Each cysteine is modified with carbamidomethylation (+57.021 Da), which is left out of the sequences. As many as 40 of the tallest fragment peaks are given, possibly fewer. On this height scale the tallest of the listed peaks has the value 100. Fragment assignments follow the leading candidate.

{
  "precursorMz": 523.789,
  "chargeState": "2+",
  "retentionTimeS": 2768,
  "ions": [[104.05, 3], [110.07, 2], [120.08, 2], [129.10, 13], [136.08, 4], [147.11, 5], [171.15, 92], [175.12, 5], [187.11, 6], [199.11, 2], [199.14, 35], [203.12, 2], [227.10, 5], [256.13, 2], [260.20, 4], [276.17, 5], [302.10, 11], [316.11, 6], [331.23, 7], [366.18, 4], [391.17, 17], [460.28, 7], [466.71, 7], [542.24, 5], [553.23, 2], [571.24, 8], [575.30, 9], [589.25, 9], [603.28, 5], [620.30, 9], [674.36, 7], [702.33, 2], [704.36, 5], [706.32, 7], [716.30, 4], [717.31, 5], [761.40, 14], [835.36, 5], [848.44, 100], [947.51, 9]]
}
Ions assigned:
848.44	y8
171.15	a2
199.14	b2
761.40	y7
129.10	y1-H2O
947.51	y9
575.30	y5
331.23	y3
460.28	y4
187.11	int. VS
316.11	int. DEA
147.11	y1
260.20	y2
Possible sequences:
  VVSSVDEAIK (0.99)
Molecular formula: C45H79N11O17; Intensity explained: 68%; Bond coverage: 8 of 9; From protein: Gamma-glutamyl phosphate reductase (proA, A0A3S6QM17); Organism: Liquorilactobacillus hordei; Precursor neutral mass: 1045.563 Da; Order taken from the database: S4-V5

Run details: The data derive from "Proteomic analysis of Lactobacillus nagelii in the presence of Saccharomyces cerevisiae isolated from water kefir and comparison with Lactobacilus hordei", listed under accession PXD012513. Conditions of this sample: organism: Liquorilactobacillus hordei; strain: TMW 1.1822; material: whole culture cells; treatment: none (single culture); time: 10 hour; medium: water kefir medium. Peptides were produced with trypsin as the protease. Instrument used: Q Exactive HF. Fragmentation used: HCD.